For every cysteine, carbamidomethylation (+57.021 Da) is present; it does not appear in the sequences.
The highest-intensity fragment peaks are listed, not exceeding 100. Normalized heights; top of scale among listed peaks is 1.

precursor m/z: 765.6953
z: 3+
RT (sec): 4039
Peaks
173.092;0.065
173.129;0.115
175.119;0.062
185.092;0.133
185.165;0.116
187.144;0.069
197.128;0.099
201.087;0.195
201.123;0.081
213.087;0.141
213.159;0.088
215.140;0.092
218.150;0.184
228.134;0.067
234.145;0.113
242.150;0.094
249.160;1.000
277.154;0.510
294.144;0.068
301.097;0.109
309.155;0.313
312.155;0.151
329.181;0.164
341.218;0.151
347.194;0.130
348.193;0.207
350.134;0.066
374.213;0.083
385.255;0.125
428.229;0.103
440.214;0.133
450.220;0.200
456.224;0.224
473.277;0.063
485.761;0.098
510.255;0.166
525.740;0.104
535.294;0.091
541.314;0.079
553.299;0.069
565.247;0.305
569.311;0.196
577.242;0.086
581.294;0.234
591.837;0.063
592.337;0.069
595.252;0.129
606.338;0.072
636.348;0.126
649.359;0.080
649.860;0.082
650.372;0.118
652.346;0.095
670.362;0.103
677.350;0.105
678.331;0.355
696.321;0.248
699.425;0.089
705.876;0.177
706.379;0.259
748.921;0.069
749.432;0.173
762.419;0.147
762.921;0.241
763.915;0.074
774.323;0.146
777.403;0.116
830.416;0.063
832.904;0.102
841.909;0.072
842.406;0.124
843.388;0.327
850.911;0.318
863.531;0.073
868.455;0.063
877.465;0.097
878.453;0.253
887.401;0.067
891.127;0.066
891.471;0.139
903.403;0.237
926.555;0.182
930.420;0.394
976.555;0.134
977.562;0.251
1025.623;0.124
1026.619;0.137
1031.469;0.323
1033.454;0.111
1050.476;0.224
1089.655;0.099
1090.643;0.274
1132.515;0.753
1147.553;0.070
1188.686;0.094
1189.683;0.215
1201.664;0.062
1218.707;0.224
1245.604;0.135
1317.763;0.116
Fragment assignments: y2 +AK (218.150) | y3 +E (347.194) | y4 +Y (510.255) | y5 +A (581.294) | y6 +D (696.321) | y7 +F (843.388) | y8 +S (930.420) | y9 +T (1031.469) | y10 +T (1132.515) | y11 +I (1245.604) | y15++ (850.911) | b2 +YI (277.154) | b3 +A (348.193) | b5 +SC (595.252) | b8 +PPN (903.403) | b9 +F (1050.476) | y2-NH3 (201.123) | y3-H2O (329.181) | y15-H2O++ (841.909) | y15-NH3++ (842.406) | b5-H2O (577.242) | b9-NH3 (1033.454) | a2 (249.160) | int. PPN (309.155) | int. SFD (350.134) | int. PPNF (456.224) | int. PPNFI (569.311)
Ranking:
#1 YIASCPPNFITTSFDAYEAK (confidence 0.99)
Calculated monoisotopic mass: 2294.0565 Da; Intensity explained: 43%; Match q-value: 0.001; Protein: NAD(P)-binding domain-containing protein (PSYICH_LOCUS11810, A0A9P0D575); Position in protein: 176-195; Taxon: Psylliodes chrysocephalus; Residues the ladder does not order: Y1-I2, S4-C5, P6-N8, A19-K20

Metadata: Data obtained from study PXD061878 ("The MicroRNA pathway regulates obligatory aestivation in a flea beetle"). Source organism: Psylliodes chrysocephalus. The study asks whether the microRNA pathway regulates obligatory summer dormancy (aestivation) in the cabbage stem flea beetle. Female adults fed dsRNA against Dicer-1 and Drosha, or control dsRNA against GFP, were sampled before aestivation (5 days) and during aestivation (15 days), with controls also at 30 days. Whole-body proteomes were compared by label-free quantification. The sample: material: whole body, adult females (pool of 4). Protease for the digest: trypsin. Fragmentation: HCD; instrument: Q Exactive.